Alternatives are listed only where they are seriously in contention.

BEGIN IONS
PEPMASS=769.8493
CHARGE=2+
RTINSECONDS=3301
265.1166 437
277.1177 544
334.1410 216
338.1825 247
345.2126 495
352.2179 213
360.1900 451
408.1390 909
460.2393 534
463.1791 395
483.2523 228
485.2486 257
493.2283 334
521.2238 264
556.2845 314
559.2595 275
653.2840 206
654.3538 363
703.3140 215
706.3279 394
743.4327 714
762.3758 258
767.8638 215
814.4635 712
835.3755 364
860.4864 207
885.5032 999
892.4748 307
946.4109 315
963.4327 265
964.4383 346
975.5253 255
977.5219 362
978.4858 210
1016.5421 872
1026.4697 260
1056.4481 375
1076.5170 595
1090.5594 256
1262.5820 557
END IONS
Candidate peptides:
- FEGELQEFANHAF: 0.99
Modifications: none
Theoretical neutral mass: 1537.6838 Da
Matched intensity: 25%
Bond coverage: 7 of 12
Measured neutral mass: 1537.684 Da
Peptide ends: one end was not made by the enzyme
Peak assignments: {"y_9": 1076.5170, "y_11": 1262.5820, "b_2": 277.1177, "b_4": 463.1791, "y_6": 706.3279, "y_7": 835.3755, "y_8-NH3": 946.4109, "y_5": 559.2595, "y_8": 963.4327, "b_3": 334.1410}

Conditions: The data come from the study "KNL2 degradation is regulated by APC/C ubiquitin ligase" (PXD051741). Source species: Arabidopsis thaliana. Conditions of this sample: extract: IgG bead affinity purification, in-gel tryptic digest. Digest: trypsin. Measured on maXis.